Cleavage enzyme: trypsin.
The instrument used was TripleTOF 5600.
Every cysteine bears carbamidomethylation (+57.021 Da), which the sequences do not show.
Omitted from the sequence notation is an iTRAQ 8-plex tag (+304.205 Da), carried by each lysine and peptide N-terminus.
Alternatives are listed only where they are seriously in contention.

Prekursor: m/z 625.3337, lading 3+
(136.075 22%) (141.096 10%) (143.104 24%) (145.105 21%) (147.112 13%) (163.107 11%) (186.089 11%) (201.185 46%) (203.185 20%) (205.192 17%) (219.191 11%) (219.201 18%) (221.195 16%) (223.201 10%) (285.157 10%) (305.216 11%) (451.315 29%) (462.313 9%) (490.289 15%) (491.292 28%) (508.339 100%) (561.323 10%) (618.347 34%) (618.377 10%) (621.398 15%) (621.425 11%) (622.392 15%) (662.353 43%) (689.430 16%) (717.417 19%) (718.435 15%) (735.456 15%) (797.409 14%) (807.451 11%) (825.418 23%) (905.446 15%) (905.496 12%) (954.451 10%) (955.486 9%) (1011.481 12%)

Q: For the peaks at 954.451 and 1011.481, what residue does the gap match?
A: Observed 57.030, residue mass 57.021, matched to glycine (G).

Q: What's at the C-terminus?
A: K (lysine).

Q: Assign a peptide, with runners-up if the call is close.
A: {"WGGGYEGQNLGK": "99%"}

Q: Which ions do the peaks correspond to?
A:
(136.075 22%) [imm. Y] (141.096 10%) [?] (143.104 24%) [?] (145.105 21%) [?] (147.112 13%) [?] (163.107 11%) [?] (186.089 11%) [?] (201.185 46%) [?] (203.185 20%) [?] (205.192 17%) [?] (219.191 11%) [?] (219.201 18%) [?] (221.195 16%) [?] (223.201 10%) [?] (285.157 10%) [int NLG] (305.216 11%) [?] (451.315 29%) [y1] (462.313 9%) [?] (490.289 15%) [?] (491.292 28%) [b1] (508.339 100%) [y2] (561.323 10%) [?] (618.347 34%) [?] (618.377 10%) [?] (621.398 15%) [?] (621.425 11%) [y3] (622.392 15%) [?] (662.353 43%) [b4] (689.430 16%) [?] (717.417 19%) [?] (718.435 15%) [y4-NH3] (735.456 15%) [y4] (797.409 14%) [?] (807.451 11%) [?] (825.418 23%) [b5] (905.446 15%) [?] (905.496 12%) [?] (954.451 10%) [b6] (955.486 9%) [?] (1011.481 12%) [b7]

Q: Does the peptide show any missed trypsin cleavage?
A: Count: 0.

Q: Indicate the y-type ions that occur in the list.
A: y1, y2, y3 and y4.

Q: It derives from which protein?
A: Diacylglycerol kinase (DGKA, A0ABI7ZF40), residues 510 to 521.

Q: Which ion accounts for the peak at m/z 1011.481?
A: The signal at m/z 1011.481 is annotated b7: the first 7 residues (WGGGYEG), charge 1+.